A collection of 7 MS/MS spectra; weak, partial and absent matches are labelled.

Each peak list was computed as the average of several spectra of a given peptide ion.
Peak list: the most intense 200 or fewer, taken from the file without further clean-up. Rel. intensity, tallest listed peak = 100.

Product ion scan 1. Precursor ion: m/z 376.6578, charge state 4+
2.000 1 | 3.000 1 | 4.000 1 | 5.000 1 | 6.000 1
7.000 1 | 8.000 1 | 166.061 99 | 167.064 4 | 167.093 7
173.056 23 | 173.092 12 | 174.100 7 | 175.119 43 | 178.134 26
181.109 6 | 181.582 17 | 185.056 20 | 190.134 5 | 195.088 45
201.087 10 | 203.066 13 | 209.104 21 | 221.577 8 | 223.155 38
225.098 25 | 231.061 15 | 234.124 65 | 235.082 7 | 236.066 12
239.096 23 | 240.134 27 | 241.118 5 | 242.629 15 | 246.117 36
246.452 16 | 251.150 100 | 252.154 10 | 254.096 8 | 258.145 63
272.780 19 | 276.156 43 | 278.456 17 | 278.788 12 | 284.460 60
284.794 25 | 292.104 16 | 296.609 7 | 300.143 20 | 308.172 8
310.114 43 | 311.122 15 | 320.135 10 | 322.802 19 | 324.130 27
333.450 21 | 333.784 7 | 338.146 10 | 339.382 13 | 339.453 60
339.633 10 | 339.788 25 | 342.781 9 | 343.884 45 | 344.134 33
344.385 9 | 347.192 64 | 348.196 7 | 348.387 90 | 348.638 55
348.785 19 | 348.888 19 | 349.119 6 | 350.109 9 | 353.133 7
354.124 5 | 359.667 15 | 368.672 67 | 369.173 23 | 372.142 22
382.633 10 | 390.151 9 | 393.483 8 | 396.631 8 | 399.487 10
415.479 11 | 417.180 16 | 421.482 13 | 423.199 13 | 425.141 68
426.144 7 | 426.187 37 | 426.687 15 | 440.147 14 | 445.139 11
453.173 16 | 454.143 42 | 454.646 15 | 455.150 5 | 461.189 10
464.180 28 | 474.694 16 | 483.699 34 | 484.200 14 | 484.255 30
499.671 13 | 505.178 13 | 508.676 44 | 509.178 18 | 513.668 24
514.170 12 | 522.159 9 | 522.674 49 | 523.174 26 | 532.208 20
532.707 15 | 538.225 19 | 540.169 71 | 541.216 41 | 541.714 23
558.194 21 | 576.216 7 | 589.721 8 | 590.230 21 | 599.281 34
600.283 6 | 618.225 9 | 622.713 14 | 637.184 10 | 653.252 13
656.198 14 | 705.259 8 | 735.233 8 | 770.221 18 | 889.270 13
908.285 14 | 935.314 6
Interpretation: IHGDDDDHDHAEK
Confidence: 99%
Competing matches: nothing close
Peak assignments:
276.156	y2
347.192	y3
174.100	y3^2
484.255	y4
242.629	y4^2
599.281	y5
300.143	y5^2
368.672	y6^2
246.117	y6^3
426.187	y7^2
284.460	y7^3
483.699	y8^2
322.802	y8^3
541.216	y9^2
399.487	y10^3
464.180	y12^3
348.387	y12^4
251.150	b2
308.172	b3
423.199	b4
538.225	b5
653.252	b6
453.173	b8^2
258.145	y2-H2O
359.667	y6-H2O^2
417.180	y7-H2O^2
474.694	y8-H2O^2
532.208	y9-H2O^2
589.721	y10-H2O^2
223.155	a2
310.114	internal HGD
320.135	internal HAE-H2O
324.130	internal DHA
338.146	internal HAE
390.151	internal HDH
425.141	internal HGDD
461.189	internal HDHA
505.178	internal DHDH
246.452	y6^3 13C
252.154	b2 13C
284.794	y7^3 13C
311.122	internal HGD 13C
348.196	y3 13C
348.638	y12^4 13C
348.888	y12^4 13C2
369.173	y6^2 13C
426.144	internal HGDD 13C
426.687	y7^2 13C
484.200	y8^2 13C
532.707	y9-H2O^2 13C
541.714	y9^2 13C
600.283	y5 13C

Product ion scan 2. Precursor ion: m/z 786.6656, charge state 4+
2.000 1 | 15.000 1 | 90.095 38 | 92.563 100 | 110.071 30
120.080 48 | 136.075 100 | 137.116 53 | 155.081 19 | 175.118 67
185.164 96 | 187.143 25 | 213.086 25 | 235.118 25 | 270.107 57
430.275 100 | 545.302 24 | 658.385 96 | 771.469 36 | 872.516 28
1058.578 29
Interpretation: IVILPHQDLCPDGAVLEANSGETILDAALR
Confidence: 60%
Competing matches: another sequence or form (40%)
Peak assignments:
175.118	y1
430.275	y4
545.302	y5
658.385	y6
771.469	y7
872.516	y8
1058.578	y10
185.164	a2
213.086	internal PD
235.118	internal PH
270.107	internal PDG
110.071	H immonium

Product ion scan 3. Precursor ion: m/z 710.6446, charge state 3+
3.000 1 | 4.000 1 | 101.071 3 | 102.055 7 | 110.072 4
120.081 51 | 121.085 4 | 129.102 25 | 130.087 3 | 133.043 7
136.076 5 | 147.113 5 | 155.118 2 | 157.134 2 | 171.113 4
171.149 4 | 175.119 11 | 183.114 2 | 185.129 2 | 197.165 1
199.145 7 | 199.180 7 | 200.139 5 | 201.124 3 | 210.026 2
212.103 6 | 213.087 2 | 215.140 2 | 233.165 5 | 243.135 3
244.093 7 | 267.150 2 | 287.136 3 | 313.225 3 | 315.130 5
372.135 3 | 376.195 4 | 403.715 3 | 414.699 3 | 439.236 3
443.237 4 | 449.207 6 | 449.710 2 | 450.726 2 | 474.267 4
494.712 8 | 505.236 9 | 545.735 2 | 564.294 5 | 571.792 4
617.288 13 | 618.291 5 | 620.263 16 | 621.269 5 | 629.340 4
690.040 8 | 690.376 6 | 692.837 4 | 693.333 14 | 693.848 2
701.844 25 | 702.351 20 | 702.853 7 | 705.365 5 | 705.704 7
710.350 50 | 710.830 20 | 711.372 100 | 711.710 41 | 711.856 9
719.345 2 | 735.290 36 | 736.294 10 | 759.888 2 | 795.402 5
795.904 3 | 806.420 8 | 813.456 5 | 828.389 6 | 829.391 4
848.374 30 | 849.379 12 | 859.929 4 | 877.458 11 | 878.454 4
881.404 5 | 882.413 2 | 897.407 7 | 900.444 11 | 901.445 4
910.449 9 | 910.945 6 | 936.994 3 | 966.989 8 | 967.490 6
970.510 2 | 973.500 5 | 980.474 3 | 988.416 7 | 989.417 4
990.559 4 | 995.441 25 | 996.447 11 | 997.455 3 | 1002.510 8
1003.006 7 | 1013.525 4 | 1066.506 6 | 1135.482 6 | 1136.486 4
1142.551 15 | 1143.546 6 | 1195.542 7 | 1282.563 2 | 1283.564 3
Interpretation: KASQSDPNC(cam)FFIDDENSR
Confidence: 99%
Competing matches: nothing close
Peak assignments:
175.119	y1
376.195	y3
505.236	y4
620.263	y5
735.290	y6
848.374	y7
995.441	y8
200.139	b2
617.288	b6
828.389	b8
414.699	b8^2
988.416	b9
494.712	b9^2
1135.482	b10
1282.563	b11
183.114	b2-NH3
212.103	internal PN
213.087	internal DP
244.093	internal EN
287.136	internal ASQ
372.135	internal PNC(cam)
101.071	Q immonium
102.055	E immonium
120.081	F immonium
133.043	C(cam) immonium
121.085	F immonium 13C
618.291	b6 13C
621.269	y5 13C
736.294	y6 13C
829.391	b8 13C
849.379	y7 13C
989.417	b9 13C
996.447	y8 13C
997.455	y8 13C2
1136.486	b10 13C
1283.564	b11 13C

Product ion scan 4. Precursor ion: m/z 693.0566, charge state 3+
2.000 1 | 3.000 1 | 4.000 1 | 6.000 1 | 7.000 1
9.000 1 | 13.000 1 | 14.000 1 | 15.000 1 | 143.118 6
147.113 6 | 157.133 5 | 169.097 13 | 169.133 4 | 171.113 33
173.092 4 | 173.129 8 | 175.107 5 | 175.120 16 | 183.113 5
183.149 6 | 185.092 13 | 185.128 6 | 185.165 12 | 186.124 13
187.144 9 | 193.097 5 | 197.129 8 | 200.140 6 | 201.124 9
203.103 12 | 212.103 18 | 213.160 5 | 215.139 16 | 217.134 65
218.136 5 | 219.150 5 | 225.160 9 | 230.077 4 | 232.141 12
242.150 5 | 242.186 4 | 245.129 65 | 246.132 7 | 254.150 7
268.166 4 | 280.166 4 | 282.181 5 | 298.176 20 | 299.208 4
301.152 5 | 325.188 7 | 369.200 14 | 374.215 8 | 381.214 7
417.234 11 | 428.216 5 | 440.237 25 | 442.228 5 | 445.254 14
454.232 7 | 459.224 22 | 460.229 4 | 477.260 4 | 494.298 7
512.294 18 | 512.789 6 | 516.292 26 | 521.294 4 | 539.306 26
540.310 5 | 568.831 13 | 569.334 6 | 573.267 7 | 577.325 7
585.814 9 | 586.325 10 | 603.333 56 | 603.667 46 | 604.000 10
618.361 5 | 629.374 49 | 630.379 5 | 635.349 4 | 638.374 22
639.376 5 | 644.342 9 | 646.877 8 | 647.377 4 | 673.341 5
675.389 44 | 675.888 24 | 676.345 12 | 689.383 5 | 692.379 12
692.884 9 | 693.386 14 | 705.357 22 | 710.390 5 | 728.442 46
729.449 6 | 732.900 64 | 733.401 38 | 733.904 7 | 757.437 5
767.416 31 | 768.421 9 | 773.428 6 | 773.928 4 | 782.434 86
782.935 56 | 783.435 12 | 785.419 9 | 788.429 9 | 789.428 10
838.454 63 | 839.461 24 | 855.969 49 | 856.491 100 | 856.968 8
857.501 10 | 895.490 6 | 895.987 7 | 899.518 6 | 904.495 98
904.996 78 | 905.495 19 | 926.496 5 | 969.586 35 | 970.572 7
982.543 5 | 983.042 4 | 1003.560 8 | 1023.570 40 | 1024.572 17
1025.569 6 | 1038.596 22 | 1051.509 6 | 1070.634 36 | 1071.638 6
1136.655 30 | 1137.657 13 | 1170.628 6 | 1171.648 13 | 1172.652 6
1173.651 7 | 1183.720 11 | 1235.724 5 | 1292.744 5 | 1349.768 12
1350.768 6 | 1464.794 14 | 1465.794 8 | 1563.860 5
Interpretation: IGVPFVDGGVIKAEVVAHGRG
Confidence: 98%
Competing matches: nothing close
Peak assignments:
232.141	y2
1023.570	y10
512.294	y10^2
1136.655	y11
568.831	y11^2
1235.724	y12
618.361	y12^2
1292.744	y13
646.877	y13^2
1349.768	y14
675.389	y14^2
1464.794	y15
732.900	y15^2
1563.860	y16
782.434	y16^2
855.969	y17^2
904.495	y18^2
603.333	y18^3
982.543	y20^2
171.113	b2
785.419	b8
773.428	y16-H2O^2
710.390	b7-H2O
767.416	b8-H2O
143.118	a2
242.186	a3
230.077	internal DGG
254.150	internal GVP
459.224	internal PFVD
573.267	internal PFVDGG
460.229	internal PFVD 13C
512.789	y10^2 13C
569.334	y11^2 13C
603.667	y18^3 13C
604.000	y18^3 13C2
647.377	y13^2 13C
675.888	y14^2 13C
733.401	y15^2 13C
733.904	y15^2 13C2
768.421	b8-H2O 13C
773.928	y16-H2O^2 13C
782.935	y16^2 13C
783.435	y16^2 13C2
904.996	y18^2 13C
905.495	y18^2 13C2
983.042	y20^2 13C
1024.572	y10 13C
1025.569	y10 13C2
1137.657	y11 13C
1350.768	y14 13C
1465.794	y15 13C

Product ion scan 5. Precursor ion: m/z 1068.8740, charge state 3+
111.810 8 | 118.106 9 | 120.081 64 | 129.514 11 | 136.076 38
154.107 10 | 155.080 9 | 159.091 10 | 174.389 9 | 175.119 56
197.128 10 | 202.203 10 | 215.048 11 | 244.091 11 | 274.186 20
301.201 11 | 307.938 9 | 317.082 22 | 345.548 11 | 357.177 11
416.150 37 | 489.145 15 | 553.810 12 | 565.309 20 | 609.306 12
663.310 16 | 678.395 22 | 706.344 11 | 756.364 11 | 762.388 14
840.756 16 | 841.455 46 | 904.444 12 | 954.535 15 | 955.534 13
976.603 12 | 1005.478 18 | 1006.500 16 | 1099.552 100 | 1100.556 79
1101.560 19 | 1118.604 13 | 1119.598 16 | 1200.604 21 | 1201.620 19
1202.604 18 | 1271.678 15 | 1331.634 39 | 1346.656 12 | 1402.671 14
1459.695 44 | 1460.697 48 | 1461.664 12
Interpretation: INSHLLYISTFIQ(deam)DVGAMTPVFFAFTDR
Confidence: 90%
Competing matches: nothing close
Peak assignments:
175.119	y1
609.306	y5
756.364	y6
1099.552	y9
1200.604	y10
1331.634	y11
1402.671	y12
1459.695	y13
565.309	b5
678.395	b6
841.455	b7
954.535	b8
1271.678	b11-H2O
197.128	internal PV
120.081	F immonium
136.076	Y immonium
955.534	b8 13C
1100.556	y9 13C
1101.560	y9 13C2
1201.620	y10 13C
1202.604	y10 13C2
1460.697	y13 13C

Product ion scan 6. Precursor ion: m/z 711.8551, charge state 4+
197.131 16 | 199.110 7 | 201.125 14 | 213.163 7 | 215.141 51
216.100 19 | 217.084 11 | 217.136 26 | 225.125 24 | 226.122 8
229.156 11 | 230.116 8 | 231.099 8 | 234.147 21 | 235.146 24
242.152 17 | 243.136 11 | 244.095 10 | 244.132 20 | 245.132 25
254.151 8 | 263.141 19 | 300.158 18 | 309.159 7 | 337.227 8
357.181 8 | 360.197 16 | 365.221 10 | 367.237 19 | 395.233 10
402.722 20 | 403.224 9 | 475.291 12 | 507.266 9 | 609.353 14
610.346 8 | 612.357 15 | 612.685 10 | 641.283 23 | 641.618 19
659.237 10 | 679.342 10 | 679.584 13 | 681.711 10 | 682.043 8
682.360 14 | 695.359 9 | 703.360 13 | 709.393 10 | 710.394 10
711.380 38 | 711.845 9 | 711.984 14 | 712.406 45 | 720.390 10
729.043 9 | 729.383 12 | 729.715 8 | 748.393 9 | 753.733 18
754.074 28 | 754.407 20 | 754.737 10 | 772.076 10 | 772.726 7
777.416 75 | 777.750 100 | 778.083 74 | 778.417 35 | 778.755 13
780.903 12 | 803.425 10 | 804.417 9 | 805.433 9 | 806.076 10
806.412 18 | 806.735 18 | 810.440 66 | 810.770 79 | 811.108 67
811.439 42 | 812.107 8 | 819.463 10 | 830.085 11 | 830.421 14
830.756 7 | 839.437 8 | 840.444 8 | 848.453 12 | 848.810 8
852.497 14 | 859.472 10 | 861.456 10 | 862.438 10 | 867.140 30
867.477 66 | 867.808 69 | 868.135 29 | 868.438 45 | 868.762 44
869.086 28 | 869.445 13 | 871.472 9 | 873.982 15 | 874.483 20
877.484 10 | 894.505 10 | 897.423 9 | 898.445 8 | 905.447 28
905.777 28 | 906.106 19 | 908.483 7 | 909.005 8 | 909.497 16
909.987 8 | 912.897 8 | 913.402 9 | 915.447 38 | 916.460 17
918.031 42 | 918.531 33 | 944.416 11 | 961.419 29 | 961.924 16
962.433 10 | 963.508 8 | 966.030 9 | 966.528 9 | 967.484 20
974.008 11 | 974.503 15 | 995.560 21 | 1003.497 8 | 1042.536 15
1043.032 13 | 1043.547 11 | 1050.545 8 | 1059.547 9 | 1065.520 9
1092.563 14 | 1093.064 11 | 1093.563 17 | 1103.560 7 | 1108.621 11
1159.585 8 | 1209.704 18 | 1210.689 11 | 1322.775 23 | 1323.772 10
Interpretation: IQDATMTHDDLHFVDRLVFDLQSK
Confidence: 90%
Competing matches: nothing close
Peak assignments:
234.147	y2
475.291	y4
974.008	y16^2
1042.536	y17^2
695.359	y17^3
729.043	y18^3
772.726	y19^3
806.412	y20^3
830.085	y21^3
868.438	y22^3
242.152	b2
357.181	b3
703.360	b18^3
360.197	y6-H2O^2
225.125	b2-NH3
729.383	y18^3 13C
729.715	y18^3 13C2
806.735	y20^3 13C
830.421	y21^3 13C
830.756	y21^3 13C2
868.762	y22^3 13C
869.086	y22^3 13C2
974.503	y16^2 13C
1043.032	y17^2 13C
1043.547	y17^2 13C2

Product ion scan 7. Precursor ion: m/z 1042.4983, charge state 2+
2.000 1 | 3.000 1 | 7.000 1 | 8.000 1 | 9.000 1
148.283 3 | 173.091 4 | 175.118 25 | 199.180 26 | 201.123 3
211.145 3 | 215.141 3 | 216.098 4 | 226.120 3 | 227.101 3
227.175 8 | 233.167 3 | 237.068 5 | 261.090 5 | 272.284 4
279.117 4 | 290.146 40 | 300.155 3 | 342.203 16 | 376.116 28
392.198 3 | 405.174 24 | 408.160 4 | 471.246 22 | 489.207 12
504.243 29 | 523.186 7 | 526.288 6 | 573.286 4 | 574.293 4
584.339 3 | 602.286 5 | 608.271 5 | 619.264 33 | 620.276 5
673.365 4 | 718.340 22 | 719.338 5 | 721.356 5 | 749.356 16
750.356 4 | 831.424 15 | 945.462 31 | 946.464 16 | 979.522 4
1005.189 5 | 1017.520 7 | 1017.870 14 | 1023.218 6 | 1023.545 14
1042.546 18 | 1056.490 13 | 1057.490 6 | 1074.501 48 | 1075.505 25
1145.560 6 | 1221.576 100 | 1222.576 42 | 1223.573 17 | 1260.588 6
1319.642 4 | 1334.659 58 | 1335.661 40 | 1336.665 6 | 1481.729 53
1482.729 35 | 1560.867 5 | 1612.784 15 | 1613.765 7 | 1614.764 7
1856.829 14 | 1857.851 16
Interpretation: IIDEMFLFEN(deam)LVDVDDR
Confidence: 99%
Competing matches: nothing close
Peak assignments:
175.118	y1
290.146	y2
405.174	y3
504.243	y4
619.264	y5
718.340	y6
831.424	y7
1613.765	y13
227.175	b2
342.203	b3
471.246	b4
602.286	b5
749.356	b6
199.180	a2
574.293	a5
721.356	a6
376.116	internal DEM
392.198	internal MFL
408.160	internal EMF
489.207	internal IDEM
523.186	internal DEMF
620.276	y5 13C
719.338	y6 13C
750.356	b6 13C
1614.764	y13 13C

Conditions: This sample is of Escherichia coli origin. The fragments were produced by HCD.